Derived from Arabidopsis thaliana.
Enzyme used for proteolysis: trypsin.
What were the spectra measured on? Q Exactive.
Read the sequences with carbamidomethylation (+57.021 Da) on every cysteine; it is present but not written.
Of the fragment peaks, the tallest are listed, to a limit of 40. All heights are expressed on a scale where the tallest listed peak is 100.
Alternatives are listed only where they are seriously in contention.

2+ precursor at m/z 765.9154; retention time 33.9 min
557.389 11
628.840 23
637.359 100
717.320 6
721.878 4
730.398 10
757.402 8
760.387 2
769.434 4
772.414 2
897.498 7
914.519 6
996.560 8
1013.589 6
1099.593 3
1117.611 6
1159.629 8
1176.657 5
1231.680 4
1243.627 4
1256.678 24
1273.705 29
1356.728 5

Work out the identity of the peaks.
* 557.39 = y4+
* 628.84 = y10-NH3++
* 637.36 = y10++
* 717.32 = internal-PYVQND
* 721.88 = y11-NH3++
* 730.40 = y11++
* 757.40 = p-NH3++
* 769.43 = y6-NH3+
* 897.50 = y7-NH3+
* 914.52 = y7+
* 996.56 = y8-NH3+
* 1013.59 = y8+
* 1159.63 = y9-NH3+
* 1176.66 = y9+
* 1243.63 = b10+
* 1256.68 = y10-NH3+
* 1273.71 = y10+

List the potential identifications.
AWPYVQNDLRLR
How sure: 0.99

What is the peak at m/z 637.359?
The ion at m/z 637.359 is y10++, corresponding to the last 10 residues (PYVQNDLRLR), charge 2+.

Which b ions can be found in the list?
b10.

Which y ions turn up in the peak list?
y4, y7, y8, y9, y10 and y11.

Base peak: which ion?
That peak, m/z 637.359, is y10++: the last 10 residues (PYVQNDLRLR), charge 2+.